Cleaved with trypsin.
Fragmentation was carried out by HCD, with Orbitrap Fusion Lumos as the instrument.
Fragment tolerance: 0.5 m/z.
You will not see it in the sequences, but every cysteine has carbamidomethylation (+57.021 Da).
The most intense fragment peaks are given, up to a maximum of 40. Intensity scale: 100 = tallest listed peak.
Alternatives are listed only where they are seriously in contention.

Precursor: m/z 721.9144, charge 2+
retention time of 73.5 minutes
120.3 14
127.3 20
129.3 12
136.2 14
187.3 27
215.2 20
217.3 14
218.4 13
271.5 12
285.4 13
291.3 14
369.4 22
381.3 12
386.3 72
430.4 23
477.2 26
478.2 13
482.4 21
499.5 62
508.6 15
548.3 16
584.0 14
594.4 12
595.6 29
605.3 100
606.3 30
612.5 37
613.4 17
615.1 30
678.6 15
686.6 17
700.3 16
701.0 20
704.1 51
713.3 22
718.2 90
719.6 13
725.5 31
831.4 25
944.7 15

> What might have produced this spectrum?
DVK[+43.0058]LLLLGAGESGK
ID confidence: 0.90

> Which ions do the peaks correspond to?
- y3, 291.3
- y5, 477.2
- y6, 548.3
- y7, 605.3
- y8, 718.2
- y9, 831.4
- y10, 944.7
- y12++, 615.1
- b2, 215.2
- b3, 386.3
- b4, 499.5
- b5, 612.5
- b6, 725.5
- y8-H2O, 700.3
- b3-NH3, 369.4
- b4-NH3, 482.4
- b5-H2O, 594.4
- a2 or y2-NH3, 187.3
- y7 isotope, 606.3
- b5 isotope, 613.4

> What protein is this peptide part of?
Guanine nucleotide-binding protein G(o) subunit alpha (GNAO1, P09471, Homo sapiens), residues 33 to 46 (shared; other genes: 1).

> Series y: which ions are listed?
y3, y5, y6, y7, y8, y9, y10 and y12.

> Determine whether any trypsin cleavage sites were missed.
No.